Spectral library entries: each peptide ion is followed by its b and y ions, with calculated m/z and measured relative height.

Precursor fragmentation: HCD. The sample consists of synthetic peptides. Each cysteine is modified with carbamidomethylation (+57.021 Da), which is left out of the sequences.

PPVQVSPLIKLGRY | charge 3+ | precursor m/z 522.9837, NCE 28
182.0812	17	y1
318.6950	4	y5^2
395.2037	9	y3
508.2878	22	y4
523.8215	83	y9^2
573.3557	13	y10^2
636.3828	13	y5
637.3850	22	y11^2
686.9192	100	y12^2
735.4456	9	y13^2
931.5612	4	b9
959.6036	9	y8
1046.6357	9	y9
1145.7041	9	y10

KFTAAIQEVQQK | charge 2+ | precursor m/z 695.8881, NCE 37
147.1128	45	y1
275.1714	60	y2
276.1707	85	b2
377.2183	25	b3
380.7213	10	b7^2
403.2299	75	y3
445.2425	10	b8^2
448.2554	25	b4
502.2984	100	y4
519.2925	60	b5
631.3409	70	y5
632.3766	50	b6
759.3995	55	y6
872.4836	55	y7
889.4778	45	b8
943.5208	45	y8
988.5462	20	b9
1014.5579	35	y9
1115.6055	60	y10
1116.6047	35	b10
1262.6740	20	y11

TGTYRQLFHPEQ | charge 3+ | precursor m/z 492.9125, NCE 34
147.0764	35	y1
159.0764	25	b2
260.1241	2	b3
276.1190	9	y2
290.1479	1	b5^2
354.1772	1	b6^2
373.1718	100	y3
410.7192	1	b7^2
510.2307	7	y4
527.7751	3	y8^2
552.7829	5	b9^2
579.2885	2	b5
601.3093	10	b10^2
609.3067	8	y9^2
657.2991	5	y5
659.8306	17	y10^2
665.8306	5	b11^2
688.3413	27	y11^2
707.3471	3	b6
770.3832	3	y6
820.4312	6	b7
967.4996	15	b8
1104.5585	3	b9

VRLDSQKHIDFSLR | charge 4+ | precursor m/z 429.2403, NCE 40
175.1190	100	y1
188.1212	2	y3^2
242.6475	4	b4^2
256.1768	37	b2
288.2030	44	y2
322.1823	3	b8^3
369.2609	7	b3
375.2350	77	y3
398.2193	4	b10^3
444.2403	13	y7^2
482.7698	5	b8^2
484.2878	59	b4
508.2878	1	y8^2
522.3035	61	y4
539.3118	2	b9^2
571.3198	7	b5
572.3171	2	y9^2
596.8253	2	b10^2
637.3304	37	y5
699.3784	6	b6
750.4145	15	y6
827.4734	14	b7
887.4734	8	y7

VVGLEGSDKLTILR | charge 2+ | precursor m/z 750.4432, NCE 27
175.1190	17	y1
199.1441	15	b2
256.1656	18	b3
288.2030	13	y2
369.2496	7	b4
498.2922	7	b5
501.8008	4	y9^2
502.3347	7	y4
566.3220	13	y10^2
615.4188	5	y5
622.8641	9	y11^2
651.3748	100	y12^2
700.9090	31	y13^2
743.5138	12	y6
757.3727	6	b8
858.5407	6	y7
1002.5942	39	y9
1131.6368	34	y10
1301.7423	26	y12
1325.7675	5	b13

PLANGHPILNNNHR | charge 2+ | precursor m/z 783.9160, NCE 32
175.1190	9	y1
211.1441	9	b2
282.1812	5	b3
312.1779	4	y2
396.2242	3	b4
426.2208	2	y3
453.2456	4	b5
489.2674	4	y8^2
540.2637	2	y4
557.7969	5	y9^2
590.3045	30	b6
643.3290	1	y11^2
654.3066	8	y5
678.8476	8	y12^2
687.3573	2	b7
735.3896	5	y13^2
767.3907	11	y6
800.4413	3	b8
880.4748	5	y7
913.5254	2	b9
977.5275	100	y8
1114.5864	6	y9
1171.6079	8	y10
1285.6509	5	y11
1356.6880	4	y12

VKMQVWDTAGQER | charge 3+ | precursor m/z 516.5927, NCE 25
175.1190	5	y1
228.1707	9	b2
245.1244	2	y4^2
280.6430	5	y5^2
304.1616	6	y2
331.1668	7	y6^2
386.7124	6	b6^2
432.2201	8	y3
444.2258	4	b7^2
481.7200	6	y8^2
487.2697	10	b4
489.2416	100	y4
494.7497	8	b8^2
560.2787	52	y5
586.3381	23	b5
661.3264	54	y6
724.8512	5	y12^2
772.4174	7	b6
776.3533	39	y7
887.4444	17	b7
962.4326	6	y8
988.4921	8	b8

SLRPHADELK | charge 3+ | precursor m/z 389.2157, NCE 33
147.1128	47	y1
179.1159	2	b3^2
201.1234	6	b2
260.1969	24	y2
296.1717	40	b5^2
331.6903	11	b6^2
356.6848	2	y6^2
357.2245	27	b3
389.2037	100	b7^2
405.2112	3	y7^2
453.7250	25	b8^2
483.2618	4	y8^2
504.2664	9	y4
510.2671	1	b9^2
539.8038	3	y9^2
575.3035	12	y5
591.3362	24	b5
662.3733	5	b6
712.3624	3	y6
777.4002	19	b7
809.4152	2	y7
906.4428	10	b8

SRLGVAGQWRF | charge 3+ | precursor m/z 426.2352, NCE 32
166.0863	11	y1
207.6266	1	b4^2
244.1404	10	b2
292.6794	1	b6^2
318.6663	2	y4^2
322.1874	21	y2
357.2245	5	b3
414.2459	76	b4
508.2667	96	y3
513.3143	100	b5
584.3515	32	b6
636.3253	28	y4
641.3729	22	b7
693.3467	75	y5
764.3839	27	y6
769.4315	4	b8

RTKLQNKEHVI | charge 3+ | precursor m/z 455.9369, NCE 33
132.1019	7	y1
231.1703	18	y2
250.1712	8	b4^2
258.1561	4	b2
368.2292	5	y3
386.2510	17	b3
435.2694	7	b7^2
490.7798	23	y8^2
497.2718	20	y4
499.3351	6	b4
499.7907	10	b8^2
554.8273	31	y9^2
568.3202	100	b9^2
617.8544	12	b10^2
625.3668	5	y5
627.3937	9	b5
741.4366	9	b6
869.5316	5	b7
980.5524	5	y8
998.5742	9	b8

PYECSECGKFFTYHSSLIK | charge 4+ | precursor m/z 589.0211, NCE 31
147.1128	100	y1
260.1969	27	y2
261.1234	51	b2
342.7056	39	y6^2
390.1660	32	b3
424.2372	16	y7^2
460.3130	15	y4
474.7611	7	y8^2
529.9378	19	y13^3
547.3450	80	y5
550.1966	21	b4
601.9626	6	y15^3
602.9132	24	b14^3
621.8295	19	y10^2
629.7470	6	b10^2
631.9239	21	b15^3
637.2286	13	b5
660.9346	22	b16^3
684.4039	59	y6
685.8770	5	y11^2
698.3204	51	y17^3
714.3877	21	y12^2
752.6749	36	y18^3
766.2712	14	b6
794.4030	45	y13^2
835.3367	15	b13^2
847.4672	22	y7
858.9243	18	y14^2
902.4404	48	y15^2
948.5149	32	y8
982.4557	54	y16^2
1046.9769	8	y17^2
1095.5834	28	y9
1242.6517	15	y10

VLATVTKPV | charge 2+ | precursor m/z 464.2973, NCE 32
213.1598	100	b2
215.1390	73	y2
284.1969	12	b3
322.7025	3	y6^2
343.2340	23	y3
385.2445	6	b4
405.7578	10	b8^2
444.2816	25	y4
543.3501	15	y5
644.3978	26	y6
715.4349	50	y7
810.5084	3	b8
828.5189	6	y8

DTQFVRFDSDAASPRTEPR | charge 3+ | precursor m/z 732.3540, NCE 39
175.1190	48	y1
217.0819	7	b2
272.1717	100	y2
345.1405	9	b3
378.2116	5	y6^2
401.2143	2	y3
492.2089	5	b4
492.7647	34	y9^2
502.2620	7	y4
593.7942	9	y11^2
651.3077	5	y12^2
724.8419	6	y13^2
747.3784	5	b6
894.4468	3	b7
962.4452	6	b17^2
1009.4738	11	b8
1096.5059	7	b9
1211.5327	18	b10
1282.5698	3	b11